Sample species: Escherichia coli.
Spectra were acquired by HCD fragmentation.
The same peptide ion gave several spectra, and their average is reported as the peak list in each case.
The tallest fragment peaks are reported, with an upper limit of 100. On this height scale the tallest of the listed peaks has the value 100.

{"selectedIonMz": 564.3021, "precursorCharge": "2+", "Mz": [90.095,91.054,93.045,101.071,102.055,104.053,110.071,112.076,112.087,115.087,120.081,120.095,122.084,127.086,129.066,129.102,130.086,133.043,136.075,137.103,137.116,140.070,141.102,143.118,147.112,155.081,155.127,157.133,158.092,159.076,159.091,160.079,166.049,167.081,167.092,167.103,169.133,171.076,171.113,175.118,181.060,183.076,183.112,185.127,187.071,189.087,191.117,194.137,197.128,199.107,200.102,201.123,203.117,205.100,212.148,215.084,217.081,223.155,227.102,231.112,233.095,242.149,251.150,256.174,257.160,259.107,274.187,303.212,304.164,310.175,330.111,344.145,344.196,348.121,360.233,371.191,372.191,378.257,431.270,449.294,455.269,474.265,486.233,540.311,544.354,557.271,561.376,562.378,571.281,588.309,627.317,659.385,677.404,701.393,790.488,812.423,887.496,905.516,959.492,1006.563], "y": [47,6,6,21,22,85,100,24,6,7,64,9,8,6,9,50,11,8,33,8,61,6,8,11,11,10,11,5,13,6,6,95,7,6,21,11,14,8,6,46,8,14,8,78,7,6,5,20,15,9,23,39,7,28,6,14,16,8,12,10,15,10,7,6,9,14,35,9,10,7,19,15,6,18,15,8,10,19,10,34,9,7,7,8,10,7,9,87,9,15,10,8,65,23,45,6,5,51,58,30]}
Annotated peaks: 104.053 imm. M, 112.087 imm. R-NH3, 158.092 y1-NH3, 175.118 y1, 205.100 a2, 215.084 b2-H2O, 233.095 b2, 330.111 b3-H2O, 348.121 b3
Matches:
1. MTDLDLAGK[+8.0142]R 90%
Calculated mass: 1126.5896 Da | Protein's organism: Escherichia coli